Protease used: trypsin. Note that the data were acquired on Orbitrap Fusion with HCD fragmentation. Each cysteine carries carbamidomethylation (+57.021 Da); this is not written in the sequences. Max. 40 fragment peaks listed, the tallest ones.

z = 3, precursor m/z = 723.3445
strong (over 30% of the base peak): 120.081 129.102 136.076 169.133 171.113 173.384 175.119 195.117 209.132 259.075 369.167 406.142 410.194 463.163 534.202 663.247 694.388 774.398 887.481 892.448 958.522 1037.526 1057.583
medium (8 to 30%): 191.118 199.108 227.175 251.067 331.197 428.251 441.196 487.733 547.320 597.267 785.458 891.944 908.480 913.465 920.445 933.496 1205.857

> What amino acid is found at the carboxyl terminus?
Lysine, written K.

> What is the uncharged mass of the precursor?
2167.012 Da, found by subtracting 1.00728 from the m/z and multiplying the difference by 3.

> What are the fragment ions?
mz,ion
120.081,imm(F)
129.102,y1-H2O
136.076,imm(Y)
171.113,int. VA
259.075,b2
331.197,y3
406.142,b3
463.163,b4
534.202,b5
663.247,b6
774.398,y7
887.481,y8
958.522,y9
1057.583,y10

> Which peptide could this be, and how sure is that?
[Gln->pyro-Glu]-QM[Oxidation]FGAEGYEVVAINDLTSPK [0.99]

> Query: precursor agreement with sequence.
Compared with the calculated m/z (723.3454), the error amounts to -1.2 ppm.

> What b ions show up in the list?
b2, b3, b4, b5 and b6.

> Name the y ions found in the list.
y3, y7, y8, y9 and y10.